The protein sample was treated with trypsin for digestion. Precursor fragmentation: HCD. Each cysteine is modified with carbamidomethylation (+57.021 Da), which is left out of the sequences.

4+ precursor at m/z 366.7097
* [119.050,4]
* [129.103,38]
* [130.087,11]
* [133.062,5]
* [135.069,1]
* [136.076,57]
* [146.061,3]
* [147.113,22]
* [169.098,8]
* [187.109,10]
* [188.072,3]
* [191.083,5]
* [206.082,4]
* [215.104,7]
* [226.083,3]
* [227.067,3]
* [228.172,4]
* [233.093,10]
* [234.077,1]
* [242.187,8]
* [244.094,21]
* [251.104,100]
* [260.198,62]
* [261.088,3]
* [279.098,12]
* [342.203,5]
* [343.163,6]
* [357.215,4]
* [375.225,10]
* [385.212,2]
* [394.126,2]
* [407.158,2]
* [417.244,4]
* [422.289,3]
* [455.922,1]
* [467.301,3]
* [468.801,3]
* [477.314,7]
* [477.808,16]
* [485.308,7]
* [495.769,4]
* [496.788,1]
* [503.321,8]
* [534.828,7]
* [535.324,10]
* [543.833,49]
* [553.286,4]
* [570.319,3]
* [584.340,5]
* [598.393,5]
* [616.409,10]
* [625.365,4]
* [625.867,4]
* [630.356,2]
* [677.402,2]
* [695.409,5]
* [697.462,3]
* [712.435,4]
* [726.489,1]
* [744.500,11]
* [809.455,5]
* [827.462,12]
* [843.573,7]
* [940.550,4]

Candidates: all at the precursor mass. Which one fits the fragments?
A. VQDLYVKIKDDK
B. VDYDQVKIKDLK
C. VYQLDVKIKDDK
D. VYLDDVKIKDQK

Answer: B

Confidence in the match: secure, 99%
Assigned peaks: 147.113 y1, 260.198 y2, 375.225 y3, 503.321 y4, 616.409 y5, 744.500 y6, 843.573 y7, 422.289 y7++, 543.833 y9++, 625.365 y10++, 417.244 y10+++, 215.104 b2, 129.103 y1-H2O, 130.087 y1-NH3, 242.187 y2-H2O, 357.215 y3-H2O, 485.308 y4-H2O, 598.393 y5-H2O, 726.489 y6-H2O, 477.314 y8-H2O++, 477.808 y8-NH3++, 534.828 y9-H2O++, 535.324 y9-NH3++, 187.109 a2, 228.172 int(VK), 244.094 int(DQ), 251.104 int(DY-CO), 279.098 int(DY), 343.163 int(DQV), 394.126 int(DYD), 407.158 int(YDQ), 136.076 imm. Y, 625.867 y10++ 13C